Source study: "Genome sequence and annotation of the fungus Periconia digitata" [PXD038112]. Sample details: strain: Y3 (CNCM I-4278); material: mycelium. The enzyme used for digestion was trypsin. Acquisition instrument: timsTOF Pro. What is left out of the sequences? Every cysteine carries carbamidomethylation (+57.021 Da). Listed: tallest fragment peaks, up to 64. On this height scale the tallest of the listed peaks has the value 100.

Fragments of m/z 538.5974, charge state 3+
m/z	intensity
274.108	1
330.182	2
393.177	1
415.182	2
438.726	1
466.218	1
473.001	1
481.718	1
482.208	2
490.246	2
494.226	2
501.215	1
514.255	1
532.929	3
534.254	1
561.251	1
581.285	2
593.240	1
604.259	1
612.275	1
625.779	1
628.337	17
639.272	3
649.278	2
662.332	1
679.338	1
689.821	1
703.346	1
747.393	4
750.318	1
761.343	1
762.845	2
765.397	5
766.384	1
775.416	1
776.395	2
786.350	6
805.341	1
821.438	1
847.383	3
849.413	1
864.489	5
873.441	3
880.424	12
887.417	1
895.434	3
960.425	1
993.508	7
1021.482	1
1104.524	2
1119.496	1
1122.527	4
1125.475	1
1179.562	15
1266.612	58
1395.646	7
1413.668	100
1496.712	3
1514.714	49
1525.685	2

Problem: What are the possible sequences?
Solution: VTFSGEIDHPQNAAK
Confidence: near certain

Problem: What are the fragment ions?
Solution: 330.182 b3-H2O+ | 393.177 internal-TFSG | 415.182 internal-GEID | 514.255 y5-NH3+ | 532.929 p-NH3+++ | 581.285 y11-H2O++ | 628.337 y6+ | 689.821 b13-H2O++ | 765.397 y7+ | 880.424 y8+ | 993.508 y9+ | 1104.524 y10-H2O+ | 1179.562 y11+ | 1266.612 y12+ | 1395.646 y13-H2O+ | 1413.668 y13+ | 1496.712 y14-H2O+ | 1514.714 y14+

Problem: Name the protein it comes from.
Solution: Mitochondrial import receptor subunit TOM40 (PDIGIT_LOCUS5689, A0A9W4XPI5), residues 324 to 338.

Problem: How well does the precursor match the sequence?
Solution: The error is -8.8 ppm relative to the theoretical m/z of 538.6021.

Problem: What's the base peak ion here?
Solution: Identity of m/z 1413.668: y13+ - the last 13 residues (FSGEIDHPQNAAK), charge 1+.